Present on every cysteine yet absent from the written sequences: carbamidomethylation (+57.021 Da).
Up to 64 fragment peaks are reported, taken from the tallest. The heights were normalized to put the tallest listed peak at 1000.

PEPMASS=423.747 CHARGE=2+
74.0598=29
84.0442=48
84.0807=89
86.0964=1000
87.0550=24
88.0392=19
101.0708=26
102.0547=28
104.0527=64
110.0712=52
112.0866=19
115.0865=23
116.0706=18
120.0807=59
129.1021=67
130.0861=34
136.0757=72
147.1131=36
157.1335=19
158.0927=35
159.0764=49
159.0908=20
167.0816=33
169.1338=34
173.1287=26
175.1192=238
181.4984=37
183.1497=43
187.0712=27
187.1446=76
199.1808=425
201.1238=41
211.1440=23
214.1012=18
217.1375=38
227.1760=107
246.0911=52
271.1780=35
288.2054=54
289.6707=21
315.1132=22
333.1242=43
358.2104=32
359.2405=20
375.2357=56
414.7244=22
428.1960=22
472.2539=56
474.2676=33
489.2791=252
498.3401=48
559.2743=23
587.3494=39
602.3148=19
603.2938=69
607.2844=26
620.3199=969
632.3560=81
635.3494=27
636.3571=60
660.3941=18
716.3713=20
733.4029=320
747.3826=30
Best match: LLMNSLR, 99%
PTMs: none | Elemental formula: C36H67N11O10S | Share of listed intensity explained: 71% | Backbone bonds with an ion: 6 of 6 | From protein: Transmembrane protein (TGME49_289880, S8GHQ1) | Residues: 1113-1119 | Species: Toxoplasma gondii | Observed mass: 845.479 Da
Matched peaks:
86.0964: imm(L/I)
87.0550: imm(N)
104.0527: imm(M)
112.0866: imm(R-NH3)
158.0927: y1-NH3
173.1287: internal-SL-CO
175.1192: y1
199.1808: a2
201.1238: internal-SL
227.1760: b2
246.0911: internal-MN
271.1780: y2-NH3
288.2054: y2
315.1132: internal-MNS-H2O
333.1242: internal-MNS
375.2357: y3
489.2791: y4
602.3148: y5-H2O
603.2938: y5-NH3
620.3199: y5
716.3713: y6-NH3
733.4029: y6

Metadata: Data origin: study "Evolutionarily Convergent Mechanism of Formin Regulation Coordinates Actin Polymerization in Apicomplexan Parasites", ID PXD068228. The sample was obtained from Toxoplasma gondii ME49. The sample: strain: ME49; extract: in-gel tryptic digest. Peptides were produced with trypsin as the protease. The spectra were recorded on Orbitrap Eclipse.